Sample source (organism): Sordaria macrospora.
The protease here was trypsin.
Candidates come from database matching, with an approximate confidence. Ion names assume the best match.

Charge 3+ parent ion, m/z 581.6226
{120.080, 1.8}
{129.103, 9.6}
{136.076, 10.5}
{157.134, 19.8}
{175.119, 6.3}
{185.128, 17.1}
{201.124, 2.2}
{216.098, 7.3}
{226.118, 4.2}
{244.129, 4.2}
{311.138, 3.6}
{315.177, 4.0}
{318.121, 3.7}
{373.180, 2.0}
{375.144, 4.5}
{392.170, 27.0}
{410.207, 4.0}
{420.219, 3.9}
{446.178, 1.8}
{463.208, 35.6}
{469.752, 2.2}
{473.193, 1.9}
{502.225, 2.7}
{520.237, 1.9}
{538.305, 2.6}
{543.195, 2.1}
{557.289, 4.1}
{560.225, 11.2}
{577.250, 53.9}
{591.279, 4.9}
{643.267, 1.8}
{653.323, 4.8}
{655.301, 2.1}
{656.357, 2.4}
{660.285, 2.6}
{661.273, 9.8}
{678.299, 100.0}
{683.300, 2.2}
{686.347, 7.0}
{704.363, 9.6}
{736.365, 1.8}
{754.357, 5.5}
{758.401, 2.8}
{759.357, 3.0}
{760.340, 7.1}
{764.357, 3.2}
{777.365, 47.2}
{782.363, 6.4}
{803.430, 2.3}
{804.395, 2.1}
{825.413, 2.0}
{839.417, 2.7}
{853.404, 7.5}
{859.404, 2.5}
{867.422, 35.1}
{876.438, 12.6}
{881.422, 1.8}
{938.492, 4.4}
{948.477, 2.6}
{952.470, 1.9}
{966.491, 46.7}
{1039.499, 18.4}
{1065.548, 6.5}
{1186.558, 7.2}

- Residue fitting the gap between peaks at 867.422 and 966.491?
  For a gap of 99.069, the match is valine (V), with residue mass 99.068.

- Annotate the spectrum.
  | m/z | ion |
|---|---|
| 120.08 | imm. F |
| 136.08 | imm. Y |
| 157.13 | a2 |
| 175.12 | y1 |
| 185.13 | b2 |
| 201.12 | internal VT |
| 216.10 | internal TN |
| 244.13 | internal DK |
| 311.14 | internal FY |
| 318.12 | y2-17 |
| 375.14 | y3-17 |
| 392.17 | y3 |
| 410.21 | internal FYV |
| 446.18 | y4-17 |
| 463.21 | y4 |
| 520.24 | internal EDKF |
| 538.31 | internal KFYV |
| 557.29 | b5 |
| 560.23 | y5-17 |
| 577.25 | y5 |
| 660.29 | y6-18 |
| 661.27 | y6-17 |
| 678.30 | y6 |
| 686.35 | b6-18 |
| 704.36 | b6 |
| 759.36 | y7-18 |
| 760.34 | y7-17 |
| 777.37 | y7 |
| 859.40 | y8-17 |
| 867.42 | b7 |
| 876.44 | y8 |
| 938.49 | a8 |
| 948.48 | b8-18 |
| 966.49 | b8 |
| 1039.50 | y9 |
| 1186.56 | y10 |

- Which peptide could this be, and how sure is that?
  LAEDKFYVVTNAGC[Carbamidomethyl]R, 99%

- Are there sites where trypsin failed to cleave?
  The count is 1, after K5.

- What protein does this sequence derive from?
  Aminomethyltransferase (SMACR_04291, A0A8S9A1M3), residues 179 to 193.

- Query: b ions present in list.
  b2, b5, b6, b7 and b8.